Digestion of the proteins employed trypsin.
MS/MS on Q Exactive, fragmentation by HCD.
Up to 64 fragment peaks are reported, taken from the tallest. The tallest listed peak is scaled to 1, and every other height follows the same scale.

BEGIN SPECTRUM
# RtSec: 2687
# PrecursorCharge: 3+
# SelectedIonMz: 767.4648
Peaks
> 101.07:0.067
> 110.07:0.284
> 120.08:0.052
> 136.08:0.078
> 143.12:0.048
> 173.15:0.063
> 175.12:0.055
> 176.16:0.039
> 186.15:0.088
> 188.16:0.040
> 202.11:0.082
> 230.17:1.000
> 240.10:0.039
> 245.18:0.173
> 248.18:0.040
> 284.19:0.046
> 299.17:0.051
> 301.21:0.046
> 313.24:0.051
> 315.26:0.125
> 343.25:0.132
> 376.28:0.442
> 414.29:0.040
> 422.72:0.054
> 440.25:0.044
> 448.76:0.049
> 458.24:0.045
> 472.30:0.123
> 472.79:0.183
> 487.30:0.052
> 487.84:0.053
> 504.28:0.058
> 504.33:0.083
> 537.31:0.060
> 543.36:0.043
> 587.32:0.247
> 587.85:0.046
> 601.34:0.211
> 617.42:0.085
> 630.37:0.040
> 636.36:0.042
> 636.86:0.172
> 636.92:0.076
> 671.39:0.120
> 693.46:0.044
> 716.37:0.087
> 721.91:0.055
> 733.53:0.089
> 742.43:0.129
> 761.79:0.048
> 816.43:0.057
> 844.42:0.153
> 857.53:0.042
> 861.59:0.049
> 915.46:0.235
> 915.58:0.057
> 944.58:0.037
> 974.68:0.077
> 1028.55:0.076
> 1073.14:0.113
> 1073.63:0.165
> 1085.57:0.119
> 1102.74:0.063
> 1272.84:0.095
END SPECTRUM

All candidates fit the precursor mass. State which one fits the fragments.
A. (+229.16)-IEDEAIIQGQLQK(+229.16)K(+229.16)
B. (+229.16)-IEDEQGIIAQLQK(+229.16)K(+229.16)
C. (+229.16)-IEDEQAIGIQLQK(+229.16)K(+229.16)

C = (+229.16)-IEDEQAIGIQLQK(+229.16)K(+229.16).

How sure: very high
Matched peaks: 101.07: immonium Q | 230.17: tag ion | 299.17: internal GIQ | 315.26: a1 | 343.25: b1 | 376.28: y1 | 472.30: b2 | 487.84: y4++ | 543.36: y5-NH3++ | 587.32: b3 | 636.92: y7++ | 693.46: y8++ | 716.37: b4 | 733.53: y2 | 761.79: parent-NH3+++ | 816.43: a5 | 844.42: b5 | 857.53: y11++ | 861.59: y3 | 915.46: b6 | 974.68: y4 | 1028.55: b7 | 1085.57: b8 | 1102.74: y5 | 1272.84: y7